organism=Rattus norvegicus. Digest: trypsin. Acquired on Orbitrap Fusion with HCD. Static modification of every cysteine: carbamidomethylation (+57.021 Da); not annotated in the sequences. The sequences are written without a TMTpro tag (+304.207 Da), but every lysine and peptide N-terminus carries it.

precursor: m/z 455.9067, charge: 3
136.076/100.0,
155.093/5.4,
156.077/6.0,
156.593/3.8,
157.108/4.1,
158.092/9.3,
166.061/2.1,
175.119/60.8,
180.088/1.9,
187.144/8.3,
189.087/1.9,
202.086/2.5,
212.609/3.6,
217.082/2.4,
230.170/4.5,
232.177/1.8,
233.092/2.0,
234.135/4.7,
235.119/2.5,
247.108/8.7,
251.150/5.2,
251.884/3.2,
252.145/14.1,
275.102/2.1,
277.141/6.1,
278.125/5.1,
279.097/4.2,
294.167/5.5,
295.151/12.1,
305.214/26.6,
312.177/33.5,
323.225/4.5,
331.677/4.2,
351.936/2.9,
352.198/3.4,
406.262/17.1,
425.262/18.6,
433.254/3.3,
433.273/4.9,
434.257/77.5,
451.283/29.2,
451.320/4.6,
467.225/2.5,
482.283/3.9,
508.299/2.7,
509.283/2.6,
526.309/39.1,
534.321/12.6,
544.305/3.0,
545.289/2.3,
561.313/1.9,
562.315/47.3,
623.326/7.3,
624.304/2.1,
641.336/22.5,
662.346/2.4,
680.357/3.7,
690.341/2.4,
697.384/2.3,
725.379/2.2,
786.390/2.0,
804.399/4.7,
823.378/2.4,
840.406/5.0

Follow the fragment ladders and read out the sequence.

The precursor sits at m/z 455.9067 with charge 3+, so the neutral mass is 1364.698 Da.

For the y series, read from the C-terminus and start from water plus a proton (19.018):
y1 175.119: +156.101 = R
y2 312.177: +137.058 = H
y3 425.262: +113.085 = L/I
y4 526.309: +101.047 = T
y5 641.336: +115.027 = D
y6 804.399: +163.063 = Y
Beyond the last y ion, up to the whole peptide (MH+): 561.31 = a gap consistent with A + W, or C(+57.02) + P, or E + Q, after taking off the terminal +304.21

In the b series, reading runs from the N-terminus and begins at a proton (1.007):
b1 434.257: +433.250 = E with the terminal +304.21
b2 562.315: +128.058 = Q
b3 725.379: +163.064 = Y
b4 840.406: +115.027 = D

The spectrum matches EQYDTIHR, whose calculated mass is 1364.701 Da. The masses do not tell L from I, so that choice is not read from the ladders.

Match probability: 0.99
Peak identities: imm(Y) (136.076), y2^2 (156.593), y1-18 (157.108), y1-17 (158.092), y1 (175.119), int DT-28 (189.087), int DT (217.082), int IH (251.150), int YD (279.097), y2-18 (294.167), y2-17 (295.151), whole tag (305.214), y2 (312.177), int TIH (352.198), a1 (406.262), y3 (425.262), b1 (434.257), int DTIH (467.225), y4-18 (508.299), y4-17 (509.283), y4 (526.309), a2 (534.321), b2-18 (544.305), b2-17 (545.289), b2 (562.315), y5-18 (623.326), y5-17 (624.304), y5 (641.336), a3 (697.384), b3 (725.379), y6-18 (786.390), y6 (804.399), b4-17 (823.378), b4 (840.406)